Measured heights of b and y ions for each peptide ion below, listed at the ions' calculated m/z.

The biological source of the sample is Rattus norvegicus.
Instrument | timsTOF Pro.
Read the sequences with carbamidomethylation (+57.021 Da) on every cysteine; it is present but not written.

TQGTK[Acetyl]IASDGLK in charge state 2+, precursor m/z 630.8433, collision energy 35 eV
230.114 999 b2
287.135 278 b3
317.218 410 y3
388.183 556 b4
432.245 761 y4
519.277 913 y5
590.314 430 y6
671.372 218 b6
703.398 430 y7
742.409 324 b7
873.504 695 y8
974.552 73 y9
1001.490 384 b10
1031.573 351 y10

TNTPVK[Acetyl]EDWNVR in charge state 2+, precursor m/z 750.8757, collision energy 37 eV
216.098 849 b2
274.187 999 y2
317.146 516 b3
388.230 350 y3
513.267 408 b5
574.310 575 y4
683.372 649 b6
689.337 524 y5
812.415 749 b7
818.379 882 y6
927.442 558 b8
988.485 766 y7
1087.553 175 y8
1184.606 624 y9
1285.654 316 y10

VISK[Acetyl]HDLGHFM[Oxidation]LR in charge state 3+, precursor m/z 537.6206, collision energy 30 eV
288.203 199 y2
360.187 132 y5^2+
435.238 211 y3
445.239 120 y7^2+
571.282 480 y9^2+
582.307 382 y4
607.356 168 b5
656.335 166 y10^2+
662.329 161 b11^2+
699.851 999 y11^2+
718.871 209 b12^2+
719.366 120 y5
722.383 58 b6
756.393 120 y12^2+
776.387 183 y6
835.467 22 b7
889.471 197 y7
892.489 125 b8
1004.498 96 y8
1141.557 86 y9

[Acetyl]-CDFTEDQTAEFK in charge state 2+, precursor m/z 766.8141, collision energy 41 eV
203.048 94 b1
294.181 465 y2
318.075 999 b2
423.224 783 y3
465.144 331 b3
494.261 482 y4
566.192 308 b4
595.309 390 y5
695.234 136 b5
723.367 338 y6
810.261 106 b6
838.394 828 y7
938.320 85 b7
967.437 701 y8
1039.367 118 b8
1068.484 839 y9
1215.553 320 y10
1330.580 259 y11

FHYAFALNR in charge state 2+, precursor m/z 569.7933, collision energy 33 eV
448.198 614 b3
473.283 999 y4
620.352 722 y5
666.303 108 b5
691.389 541 y6
854.452 241 y7
991.511 722 y8

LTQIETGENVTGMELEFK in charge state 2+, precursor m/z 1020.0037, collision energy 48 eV
343.198 829 b3
456.282 755 b4
585.324 872 b5
665.350 617 y5
686.372 872 b6
743.393 574 b7
853.412 786 y7
872.436 691 b8
954.460 999 y8
1085.547 287 b10
1167.571 436 y10
1353.635 425 y12
1454.683 500 y13

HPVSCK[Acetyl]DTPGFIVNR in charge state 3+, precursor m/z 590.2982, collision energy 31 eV
235.119 275 b2
289.162 114 y2
334.187 547 b3
376.181 456 b6^2+
388.230 873 y3
401.732 503 y7^2+
421.219 145 b4
433.695 503 b7^2+
452.256 268 y8^2+
484.219 653 b8^2+
501.314 468 y4
581.250 283 b5
594.822 319 y10^2+
648.383 751 y5
674.838 464 y11^2+
705.404 893 y6
751.356 378 b6
802.457 999 y7
866.383 334 b7
903.505 271 y8
967.430 185 b8
1018.532 110 y9
1121.504 126 b10

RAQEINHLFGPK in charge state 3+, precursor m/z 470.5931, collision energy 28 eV
301.187 180 y3
349.703 631 y6^2+
356.204 399 b3
425.220 538 b7^2+
448.255 451 y4
481.762 350 b8^2+
485.247 999 b4
555.296 257 b9^2+
561.340 239 y5
583.807 219 b10^2+
598.331 163 b5
698.398 552 y6
712.374 881 b6
812.441 270 y7
849.433 180 b7